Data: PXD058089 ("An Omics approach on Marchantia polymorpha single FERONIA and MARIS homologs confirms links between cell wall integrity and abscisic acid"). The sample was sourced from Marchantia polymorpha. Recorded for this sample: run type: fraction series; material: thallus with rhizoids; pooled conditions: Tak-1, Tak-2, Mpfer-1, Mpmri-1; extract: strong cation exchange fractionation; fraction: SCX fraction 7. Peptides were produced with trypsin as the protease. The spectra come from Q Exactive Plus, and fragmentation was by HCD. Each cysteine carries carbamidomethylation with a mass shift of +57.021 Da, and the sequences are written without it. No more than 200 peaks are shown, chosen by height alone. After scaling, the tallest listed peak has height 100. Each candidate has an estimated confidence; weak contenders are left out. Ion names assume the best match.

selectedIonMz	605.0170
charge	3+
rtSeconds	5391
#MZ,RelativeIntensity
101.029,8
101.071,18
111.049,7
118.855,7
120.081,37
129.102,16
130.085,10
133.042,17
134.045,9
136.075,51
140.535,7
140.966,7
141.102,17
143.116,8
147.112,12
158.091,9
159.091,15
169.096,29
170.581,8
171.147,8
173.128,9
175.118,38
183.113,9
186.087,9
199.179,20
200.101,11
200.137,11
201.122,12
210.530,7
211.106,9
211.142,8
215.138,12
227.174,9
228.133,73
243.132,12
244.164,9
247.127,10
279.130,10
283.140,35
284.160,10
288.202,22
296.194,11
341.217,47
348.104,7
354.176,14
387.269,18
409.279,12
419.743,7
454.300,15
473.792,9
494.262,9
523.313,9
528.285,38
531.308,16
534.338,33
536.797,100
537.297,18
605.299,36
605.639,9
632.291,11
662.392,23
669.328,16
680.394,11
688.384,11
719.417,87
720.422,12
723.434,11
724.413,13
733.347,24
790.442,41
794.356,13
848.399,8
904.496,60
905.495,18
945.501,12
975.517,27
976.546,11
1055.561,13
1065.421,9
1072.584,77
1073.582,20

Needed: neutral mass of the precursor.
1812.029 Da; that is (m/z − 1.00728) times 3.

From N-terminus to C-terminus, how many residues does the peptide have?
Number of residues: 17.

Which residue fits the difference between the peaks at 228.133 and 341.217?
Spacing 113.084 -> leucine or isoleucine (L/I), residue mass 113.084.

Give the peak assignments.
101.071 = imm Q | 120.081 = imm F | 141.102 = int(PA-28) | 158.091 = y1-17 | 169.096 = int(PA) | 173.128 = int(LS-28) | 175.118 = y1 | 183.113 = int(LS-18) | 186.087 = int(AN) | 199.179 = int(LL-28) | 200.137 = a2 | 201.122 = int(LS) | 211.106 = b2-17 | 227.174 = int(LL) | 228.133 = b2 | 283.140 = int(PAN) | 288.202 = y2 | 341.217 = b3 | 354.176 = int(PANA) | 387.269 = y3 | 454.300 = b4 | 528.285 = y10-17^2 | 534.338 = y4 | 536.797 = y10^2 | 537.297 = y10^2 13C | 662.392 = y5 | 719.417 = y6 | 720.422 = y6 13C | 723.434 = b7-18 | 904.496 = y8 | 905.495 = y8 13C | 1055.561 = y10-17 | 1072.584 = y10 | 1073.582 = y10 13C

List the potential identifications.
LNLLSTVPANAGQFVIR [confident, 99%]

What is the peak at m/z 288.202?
For m/z 288.202, the assignment is y2: the last 2 residues (IR), charge 1+.

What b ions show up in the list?
b2, b3 and b4.

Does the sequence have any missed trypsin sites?
Count: 0.